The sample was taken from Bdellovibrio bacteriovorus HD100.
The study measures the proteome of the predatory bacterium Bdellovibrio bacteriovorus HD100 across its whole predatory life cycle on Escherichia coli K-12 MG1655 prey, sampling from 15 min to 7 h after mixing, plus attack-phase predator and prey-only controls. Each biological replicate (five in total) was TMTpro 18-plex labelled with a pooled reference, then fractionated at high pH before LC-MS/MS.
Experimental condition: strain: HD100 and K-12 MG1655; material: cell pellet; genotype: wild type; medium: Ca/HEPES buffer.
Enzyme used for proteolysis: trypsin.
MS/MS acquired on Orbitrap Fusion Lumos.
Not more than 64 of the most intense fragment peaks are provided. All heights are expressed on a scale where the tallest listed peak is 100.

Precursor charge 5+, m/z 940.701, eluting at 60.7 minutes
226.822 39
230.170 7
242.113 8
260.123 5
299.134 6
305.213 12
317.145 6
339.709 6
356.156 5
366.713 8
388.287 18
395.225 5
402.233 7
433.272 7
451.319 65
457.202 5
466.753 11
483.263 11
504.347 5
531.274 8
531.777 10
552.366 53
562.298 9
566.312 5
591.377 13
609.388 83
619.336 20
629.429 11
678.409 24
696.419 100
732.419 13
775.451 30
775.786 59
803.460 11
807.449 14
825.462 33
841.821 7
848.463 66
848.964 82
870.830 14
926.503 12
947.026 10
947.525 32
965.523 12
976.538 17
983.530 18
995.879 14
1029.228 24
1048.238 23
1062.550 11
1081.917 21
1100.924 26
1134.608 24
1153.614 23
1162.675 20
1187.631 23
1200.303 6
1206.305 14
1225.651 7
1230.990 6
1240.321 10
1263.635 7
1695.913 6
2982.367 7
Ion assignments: 451.319 is y1 +K[TMTpro] | 552.366 is y2 +T | 609.388 is y3 +G | 696.419 is y4 +S | 825.462 is y5 +E | 926.503 is y6 +T | 983.530 is y7 +G | 433.272 is b1 +[TMTpro]-Q | 619.336 is b3 +AD | 732.419 is b4 +L | 803.460 is b5 +A | 1695.913 is b10 | 848.463 is b10^2 | 1162.675 is b13^2 +PVK[TMTpro] | 775.451 is b13^3 | 591.377 is y3-18 | 678.409 is y4-18 | 339.709 is y4-18^2 | 807.449 is y5-18 | 965.523 is y7-18 | 483.263 is y7-18^2 | 562.298 is y9-18^2 | 242.113 is internal-TGT-18 | 260.123 is internal-TGT | 317.145 is internal-GTGT | 504.347 is internal-AK[TMTpro] | 629.429 is internal-K[TMTpro]PV | 305.213 is intact tag | 775.786 is b13^3 M+1 | 848.964 is b10^2 M+1
Leading candidate: [TMTpro]-QADLAEEMAK[TMTpro]PVK[TMTpro]PTSTESGTGTGTGTGTGTESGTK[TMTpro] (90%)
Monoisotopic mass: 4698.4652 Da; Bonds covered: 13 of 35; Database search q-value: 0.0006; Protein: Uncharacterized protein (Bd2212, Q6ML11); Residues: 526-561; Taxon: Bdellovibrio bacteriovorus; Measured neutral mass: 4698.469 Da